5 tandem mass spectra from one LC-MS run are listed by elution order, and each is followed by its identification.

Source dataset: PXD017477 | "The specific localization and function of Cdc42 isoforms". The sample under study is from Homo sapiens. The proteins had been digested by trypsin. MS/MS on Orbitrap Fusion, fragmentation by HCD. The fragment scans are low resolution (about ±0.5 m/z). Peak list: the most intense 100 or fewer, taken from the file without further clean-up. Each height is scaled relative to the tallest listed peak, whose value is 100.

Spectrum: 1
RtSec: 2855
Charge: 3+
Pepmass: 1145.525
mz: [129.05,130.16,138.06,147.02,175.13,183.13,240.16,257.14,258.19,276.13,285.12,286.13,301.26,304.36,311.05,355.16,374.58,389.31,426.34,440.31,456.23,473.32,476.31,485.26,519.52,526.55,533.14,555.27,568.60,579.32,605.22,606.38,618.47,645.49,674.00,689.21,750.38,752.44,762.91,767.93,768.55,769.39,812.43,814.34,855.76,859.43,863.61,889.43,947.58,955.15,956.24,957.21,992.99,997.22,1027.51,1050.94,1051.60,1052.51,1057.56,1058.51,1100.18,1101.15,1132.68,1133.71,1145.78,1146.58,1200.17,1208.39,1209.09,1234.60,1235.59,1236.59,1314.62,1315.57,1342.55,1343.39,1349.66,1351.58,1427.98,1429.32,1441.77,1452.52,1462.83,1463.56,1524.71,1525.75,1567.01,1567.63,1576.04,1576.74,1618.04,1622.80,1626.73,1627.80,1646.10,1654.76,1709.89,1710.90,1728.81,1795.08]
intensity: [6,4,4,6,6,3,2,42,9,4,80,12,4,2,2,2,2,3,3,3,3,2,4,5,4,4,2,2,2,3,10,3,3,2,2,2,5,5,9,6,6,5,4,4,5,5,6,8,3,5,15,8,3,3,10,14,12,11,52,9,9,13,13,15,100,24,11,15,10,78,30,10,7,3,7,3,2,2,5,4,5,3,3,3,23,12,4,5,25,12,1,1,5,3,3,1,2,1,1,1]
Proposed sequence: HFPEAGIHYPDSTTGDGKPLATDYNGNCSLEK
How sure: 0.90
Next best: nothing close
Source protein: NADH dehydrogenase [ubiquinone] 1 alpha subcomplex subunit 10, mitochondrial (NDUFA10, O95299)
Peak assignments: 147.02 (y1 +K), 276.13 (y2 +E), 389.31 (y3 +L), 476.31 (y4 +S), 579.32 (y5 +C), 750.38 (y7 +GN), 1027.51 (y9 +YN), 1314.62 (y12 +ATD), 1524.71 (y14 +PL), 1709.89 (y16 +GK), 855.76 (y16 2+), 1342.55 (y25 2+), 1462.83 (y28 2+ +AGI), 1576.04 (y30 2+ +PE), 1050.94 (y30 3+), 1100.18 (y31 3+ +F), 285.12 (b2 +HF), 752.44 (b7), 889.43 (b8 +H), 1351.58 (b12), 1452.52 (b13 +T), 863.61 (b16 2+ +TGD), 956.24 (b18 2+ +GK), 129.05 (y1-H2O), 257.14 (a2), 762.91 (y22 3+ or y14 2+), 1315.57 (y12 M+1), 1525.75 (y14 M+1), 1710.90 (y16 M+1)

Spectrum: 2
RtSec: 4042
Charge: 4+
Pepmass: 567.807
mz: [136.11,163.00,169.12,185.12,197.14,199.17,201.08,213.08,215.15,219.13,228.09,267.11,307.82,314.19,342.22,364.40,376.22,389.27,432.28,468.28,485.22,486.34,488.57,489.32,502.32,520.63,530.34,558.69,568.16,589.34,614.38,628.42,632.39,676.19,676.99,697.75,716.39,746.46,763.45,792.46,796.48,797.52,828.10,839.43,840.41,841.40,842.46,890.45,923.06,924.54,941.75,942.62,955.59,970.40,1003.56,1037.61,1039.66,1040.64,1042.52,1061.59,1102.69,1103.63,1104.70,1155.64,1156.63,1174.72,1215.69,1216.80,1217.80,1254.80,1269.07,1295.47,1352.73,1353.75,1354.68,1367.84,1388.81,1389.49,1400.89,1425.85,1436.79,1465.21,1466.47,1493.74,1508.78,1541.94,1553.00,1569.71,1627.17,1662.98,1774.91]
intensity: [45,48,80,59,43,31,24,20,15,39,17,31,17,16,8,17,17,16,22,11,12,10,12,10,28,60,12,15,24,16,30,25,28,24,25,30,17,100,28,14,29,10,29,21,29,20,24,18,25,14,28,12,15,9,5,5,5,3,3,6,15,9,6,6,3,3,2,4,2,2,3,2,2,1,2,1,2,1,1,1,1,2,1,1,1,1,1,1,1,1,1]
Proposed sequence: SCPVVQSSQHLFLDLPKLEK
How sure: 0.90
Next best: nothing close
Source protein: Methionine--tRNA ligase, cytoplasmic (MARS1, P56192)
Peak assignments: 389.27 (y3 +LEK), 364.40 (y6 2+ +LPK), 842.46 (y7 +D), 955.59 (y8 +L), 1102.69 (y9 +F), 1215.69 (y10 +L), 1352.73 (y11 +H), 676.99 (y11 2+), 941.75 (y16 2+), 1039.66 (y18 2+ +PV), 1061.59 (b19 2+), 468.28 (b5-H2O), 163.00 (a2), 307.82 (y5 2+ or b6 2+), 614.38 (y5 or b6), 828.10 (b15 2+ or y14 2+), 1103.63 (y9 M+1), 1353.75 (y11 M+1)

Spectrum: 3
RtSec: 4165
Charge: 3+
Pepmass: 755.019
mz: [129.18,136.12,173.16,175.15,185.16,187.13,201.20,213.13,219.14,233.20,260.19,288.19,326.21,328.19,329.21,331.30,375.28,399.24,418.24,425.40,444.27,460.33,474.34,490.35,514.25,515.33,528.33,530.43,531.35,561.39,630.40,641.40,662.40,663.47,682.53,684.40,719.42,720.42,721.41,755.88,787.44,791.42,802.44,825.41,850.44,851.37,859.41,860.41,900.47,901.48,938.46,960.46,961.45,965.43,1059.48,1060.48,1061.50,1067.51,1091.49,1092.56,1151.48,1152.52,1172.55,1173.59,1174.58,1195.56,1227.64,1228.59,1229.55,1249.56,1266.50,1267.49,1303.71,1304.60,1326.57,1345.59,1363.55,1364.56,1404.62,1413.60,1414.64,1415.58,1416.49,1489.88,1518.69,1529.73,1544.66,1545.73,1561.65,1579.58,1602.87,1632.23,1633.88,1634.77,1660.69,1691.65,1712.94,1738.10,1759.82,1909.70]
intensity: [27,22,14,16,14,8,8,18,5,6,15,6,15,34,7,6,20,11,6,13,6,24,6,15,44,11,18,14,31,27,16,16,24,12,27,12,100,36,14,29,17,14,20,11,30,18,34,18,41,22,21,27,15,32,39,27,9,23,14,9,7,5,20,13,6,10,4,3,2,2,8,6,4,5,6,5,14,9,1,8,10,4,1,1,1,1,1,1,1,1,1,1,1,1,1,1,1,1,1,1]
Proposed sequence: MKPDIVCIPDDADMGTADSLR
How sure: 0.90
Next best: nothing close
Source protein: Translation initiation factor eIF2B subunit gamma (EIF2B3, Q9NR50)
Peak assignments: 175.15 (y1 +R), 288.19 (y2 +L), 375.28 (y3 +S), 490.35 (y4 +D), 561.39 (y5 +A), 662.40 (y6 +T), 719.42 (y7 +G), 850.44 (y8 +M), 965.43 (y9 +D), 1151.48 (y11 +DA), 1266.50 (y12 +D), 1363.55 (y13 +P), 682.53 (y13 2+), 260.19 (b2 +MK), 684.40 (b6), 787.44 (b7 +C), 900.47 (b8 +I), 1227.64 (b11 +PDD), 1413.60 (b13 +AD), 1544.66 (b14 +M), 1345.59 (y13-H2O), 444.27 (a4), 663.47 (y6 M+1), 720.42 (y7 M+1), 851.37 (y8 M+1), 901.48 (b8 M+1), 1152.52 (y11 M+1), 1228.59 (b11 M+1), 1267.49 (y12 M+1), 1364.56 (y13 M+1), 1545.73 (b14 M+1)

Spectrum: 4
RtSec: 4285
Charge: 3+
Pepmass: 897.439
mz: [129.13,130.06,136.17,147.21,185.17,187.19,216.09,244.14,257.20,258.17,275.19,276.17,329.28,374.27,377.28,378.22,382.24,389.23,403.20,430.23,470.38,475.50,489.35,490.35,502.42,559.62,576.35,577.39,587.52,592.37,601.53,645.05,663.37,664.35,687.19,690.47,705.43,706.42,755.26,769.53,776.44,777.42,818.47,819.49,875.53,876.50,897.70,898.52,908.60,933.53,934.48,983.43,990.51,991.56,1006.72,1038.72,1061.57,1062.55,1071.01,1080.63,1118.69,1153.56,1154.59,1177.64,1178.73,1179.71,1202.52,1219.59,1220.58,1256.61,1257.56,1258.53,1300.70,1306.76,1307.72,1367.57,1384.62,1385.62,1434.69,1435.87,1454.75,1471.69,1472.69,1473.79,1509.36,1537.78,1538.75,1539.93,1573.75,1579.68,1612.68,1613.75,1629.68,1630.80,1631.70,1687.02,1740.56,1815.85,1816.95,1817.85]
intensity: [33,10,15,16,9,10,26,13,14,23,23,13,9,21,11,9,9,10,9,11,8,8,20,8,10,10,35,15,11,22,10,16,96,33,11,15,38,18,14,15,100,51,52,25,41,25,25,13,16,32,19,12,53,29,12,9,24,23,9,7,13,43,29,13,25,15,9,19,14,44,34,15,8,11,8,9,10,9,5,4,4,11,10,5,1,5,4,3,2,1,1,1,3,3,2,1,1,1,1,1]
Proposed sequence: KFTSQLLDQGTSQCYDVLSSDVQK
How sure: 0.90
Next best: nothing close
Source protein: Dihydroxyacetone phosphate acyltransferase (GNPAT, O15228)
Peak assignments: 147.21 (y1 +K), 275.19 (y2 +Q), 374.27 (y3 +V), 489.35 (y4 +D), 576.35 (y5 +S), 663.37 (y6 +S), 776.44 (y7 +L), 875.53 (y8 +V), 990.51 (y9 +D), 1153.56 (y10 +Y), 1256.61 (y11 +C), 1384.62 (y12 +Q), 1471.69 (y13 +S), 1629.68 (y15 +GT), 377.28 (b3 +KFT), 592.37 (b5 +SQ), 705.43 (b6 +L), 818.47 (b7 +L), 933.53 (b8 +D), 1061.57 (b9 +Q), 1118.69 (b10 +G), 1219.59 (b11 +T), 1306.76 (b12 +S), 1434.69 (b13 +Q), 1537.78 (b14 +C), 769.53 (b14 2+), 1815.85 (b16 +YD), 908.60 (b16 2+), 129.13 (y1-H2O), 257.20 (y2-H2O), 1454.75 (y13-NH3), 645.05 (b12-H2O 2+), 258.17 (b2-H2O or y2-NH3), 136.17 (imm Y), 490.35 (y4 M+1), 577.39 (y5 M+1), 664.35 (y6 M+1), 706.42 (b6 M+1), 777.42 (y7 M+1), 819.49 (b7 M+1), 876.50 (y8 M+1), 934.48 (b8 M+1), 991.56 (y9 M+1), 1154.59 (y10 M+1), 1220.58 (b11 M+1), 1257.56 (y11 M+1), 1307.72 (b12 M+1), 1385.62 (y12 M+1), 1435.87 (b13 M+1), 1472.69 (y13 M+1), 1538.75 (b14 M+1), 1630.80 (y15 M+1), 1816.95 (b16 M+1)

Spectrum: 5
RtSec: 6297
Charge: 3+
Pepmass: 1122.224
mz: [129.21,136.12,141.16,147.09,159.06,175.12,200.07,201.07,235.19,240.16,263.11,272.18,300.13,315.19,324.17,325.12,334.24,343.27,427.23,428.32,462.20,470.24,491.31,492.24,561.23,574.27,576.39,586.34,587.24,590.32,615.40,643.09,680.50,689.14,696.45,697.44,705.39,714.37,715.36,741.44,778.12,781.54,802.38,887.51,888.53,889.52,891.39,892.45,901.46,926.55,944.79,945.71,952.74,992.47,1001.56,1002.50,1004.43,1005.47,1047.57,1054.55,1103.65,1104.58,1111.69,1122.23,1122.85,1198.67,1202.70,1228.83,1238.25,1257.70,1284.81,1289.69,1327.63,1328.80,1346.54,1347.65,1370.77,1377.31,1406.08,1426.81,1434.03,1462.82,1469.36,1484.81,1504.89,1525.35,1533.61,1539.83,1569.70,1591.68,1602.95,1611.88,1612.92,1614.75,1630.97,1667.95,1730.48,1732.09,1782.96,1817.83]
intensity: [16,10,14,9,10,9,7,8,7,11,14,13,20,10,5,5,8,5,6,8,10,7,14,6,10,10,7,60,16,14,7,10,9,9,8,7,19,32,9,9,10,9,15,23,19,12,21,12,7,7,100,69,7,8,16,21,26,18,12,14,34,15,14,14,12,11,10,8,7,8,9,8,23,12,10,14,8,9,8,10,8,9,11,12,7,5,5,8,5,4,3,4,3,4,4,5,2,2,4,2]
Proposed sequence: LWQADCSSRPLLLAGYEDGSVVLWDVSEQK
How sure: 0.90
Next best: nothing close
Source protein: Guanine nucleotide-binding protein subunit beta-like protein 1 (GNB1L, Q9BYB4)
Peak assignments: 147.09 (y1 +K), 491.31 (y4 +SEQ), 590.32 (y5 +V), 705.39 (y6 +D), 1004.43 (y8 +LW), 1103.65 (y9 +V), 1202.70 (y10 +V), 1289.69 (y11 +S), 1054.55 (y19 2+), 1469.36 (y27 2+), 300.13 (b2 +LW), 428.32 (b3 +Q), 1047.57 (b9), 1257.70 (b11 +PL), 1370.77 (b12 +L), 778.12 (b14 2+ +LA), 1611.88 (b15 +G), 952.74 (b17 2+ +YE), 272.18 (a2), 586.34 (a5), 129.21 (y1-H2O or y2-H2O 2+), 891.39 (y7 or b8), 136.12 (imm Y), 159.06 (imm W), 1005.47 (y8 M+1), 1104.58 (y9 M+1), 1612.92 (b15 M+1)